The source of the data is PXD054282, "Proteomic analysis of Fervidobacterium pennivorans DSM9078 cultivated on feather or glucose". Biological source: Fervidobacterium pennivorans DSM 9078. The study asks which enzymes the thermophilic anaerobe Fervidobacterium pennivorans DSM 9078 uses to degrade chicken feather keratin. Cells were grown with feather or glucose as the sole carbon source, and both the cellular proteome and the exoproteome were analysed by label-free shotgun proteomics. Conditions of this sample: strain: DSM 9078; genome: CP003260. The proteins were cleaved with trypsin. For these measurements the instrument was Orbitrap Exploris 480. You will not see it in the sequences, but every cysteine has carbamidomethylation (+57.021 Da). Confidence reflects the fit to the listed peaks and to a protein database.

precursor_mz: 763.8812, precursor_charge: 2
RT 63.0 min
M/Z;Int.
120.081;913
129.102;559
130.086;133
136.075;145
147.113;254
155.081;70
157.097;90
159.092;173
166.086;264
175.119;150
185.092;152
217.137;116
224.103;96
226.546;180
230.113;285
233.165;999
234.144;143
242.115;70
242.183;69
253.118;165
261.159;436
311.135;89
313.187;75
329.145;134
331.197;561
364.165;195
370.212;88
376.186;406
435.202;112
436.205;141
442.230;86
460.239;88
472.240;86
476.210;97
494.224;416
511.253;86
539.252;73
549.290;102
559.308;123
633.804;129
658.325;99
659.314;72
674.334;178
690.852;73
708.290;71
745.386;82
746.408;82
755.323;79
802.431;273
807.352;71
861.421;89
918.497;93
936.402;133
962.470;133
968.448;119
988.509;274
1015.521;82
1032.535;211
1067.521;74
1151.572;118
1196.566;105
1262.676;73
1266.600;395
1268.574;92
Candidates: {"FIDYWKDVEPSK": "99%"}
Theoretical neutral mass: 1525.7453 Da | Backbone bonds with an ion: 10 of 11 | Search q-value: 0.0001 | Organism: Fervidobacterium pennivorans | Precursor neutral mass: 1525.748 Da
Explained peaks:
Imm-F: 120.081
y1-H2O: 129.102
y1-NH3: 130.086
Imm-Y: 136.075
y1: 147.113
int. PS-CO: 157.097
Imm-W: 159.092
int. PS: 185.092
a2: 233.165
y2: 234.144
b2: 261.159
y3-H2O: 313.187
y3: 331.197
b3: 376.186
y4-H2O: 442.230
y4: 460.239
int. KDVE: 472.240
b7-NH3++: 476.210
a4: 511.253
b4: 539.252
y5: 559.308
y10++: 633.804
y6: 674.334
y7: 802.431
b7: 968.448
y8: 988.509
b8: 1067.521
y9: 1151.572
b9: 1196.566
y10: 1266.600